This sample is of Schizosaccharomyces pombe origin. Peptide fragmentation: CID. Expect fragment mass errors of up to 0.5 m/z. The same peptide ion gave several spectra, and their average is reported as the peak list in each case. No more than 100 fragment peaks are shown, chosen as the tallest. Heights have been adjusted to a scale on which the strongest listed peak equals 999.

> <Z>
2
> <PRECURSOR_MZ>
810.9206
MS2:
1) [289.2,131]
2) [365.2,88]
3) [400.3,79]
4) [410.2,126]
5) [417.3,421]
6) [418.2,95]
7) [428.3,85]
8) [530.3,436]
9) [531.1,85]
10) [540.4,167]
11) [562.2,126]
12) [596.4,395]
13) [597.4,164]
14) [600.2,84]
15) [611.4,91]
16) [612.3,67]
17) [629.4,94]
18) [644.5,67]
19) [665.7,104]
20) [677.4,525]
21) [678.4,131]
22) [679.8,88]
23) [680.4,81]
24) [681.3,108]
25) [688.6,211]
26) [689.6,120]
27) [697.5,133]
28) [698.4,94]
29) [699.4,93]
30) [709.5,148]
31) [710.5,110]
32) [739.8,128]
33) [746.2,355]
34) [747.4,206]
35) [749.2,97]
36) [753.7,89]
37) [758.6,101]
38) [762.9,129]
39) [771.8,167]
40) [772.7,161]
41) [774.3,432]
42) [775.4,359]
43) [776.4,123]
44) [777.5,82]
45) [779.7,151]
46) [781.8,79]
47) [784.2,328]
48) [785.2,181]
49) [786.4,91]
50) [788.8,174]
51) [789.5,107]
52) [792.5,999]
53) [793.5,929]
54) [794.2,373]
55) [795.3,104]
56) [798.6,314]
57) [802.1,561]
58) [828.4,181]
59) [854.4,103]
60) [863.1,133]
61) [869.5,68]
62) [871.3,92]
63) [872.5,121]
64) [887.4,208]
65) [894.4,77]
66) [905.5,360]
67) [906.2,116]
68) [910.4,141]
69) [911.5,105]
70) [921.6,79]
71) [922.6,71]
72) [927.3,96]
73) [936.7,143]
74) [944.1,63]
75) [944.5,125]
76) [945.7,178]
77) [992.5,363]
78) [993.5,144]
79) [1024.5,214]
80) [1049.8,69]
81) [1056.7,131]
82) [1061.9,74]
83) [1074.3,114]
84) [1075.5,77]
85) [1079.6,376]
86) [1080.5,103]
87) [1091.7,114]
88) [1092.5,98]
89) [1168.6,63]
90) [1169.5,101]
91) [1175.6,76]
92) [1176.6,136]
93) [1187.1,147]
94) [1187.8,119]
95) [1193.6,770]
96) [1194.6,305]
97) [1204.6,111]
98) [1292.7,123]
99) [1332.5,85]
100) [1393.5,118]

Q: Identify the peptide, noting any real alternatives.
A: LNTVNSSLDFLQNR
Probability: 0.99
Alternative assignments: none found

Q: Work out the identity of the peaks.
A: y2 at 289.2 | b4-H2O at 410.2 | y3 at 417.3 | y3+i at 418.2 | b4 at 428.3 | y4 at 530.3 | y9²⁺ at 540.4 | b6-H2O at 611.4 | b6 at 629.4 | y5 at 677.4 | y5+i at 678.4 | y12²⁺ at 697.5 | y6 at 792.5 | precursor-H2O²⁺ at 802.1 | y7 at 905.5 | b9 at 944.5 | y8 at 992.5 | y8+i at 993.5 | y9 at 1079.6 | y9+i at 1080.5 | b10 at 1091.7 | b10+i at 1092.5 | y10-H2O at 1175.6 | y10-NH3 or a11 at 1176.6 | y10 at 1193.6 | y10+i at 1194.6 | b11 at 1204.6 | y11 at 1292.7

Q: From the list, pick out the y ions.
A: y2, y3, y4, y5, y6, y7, y8, y9, y10, y11 and y12.

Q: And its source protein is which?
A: Peroxisomal membrane protein PEX16 (pex16, O94516), residues 194 to 207.

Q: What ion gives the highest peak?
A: The signal at m/z 792.5 corresponds to y6, namely the last 6 residues (DFLQNR), charge 1+.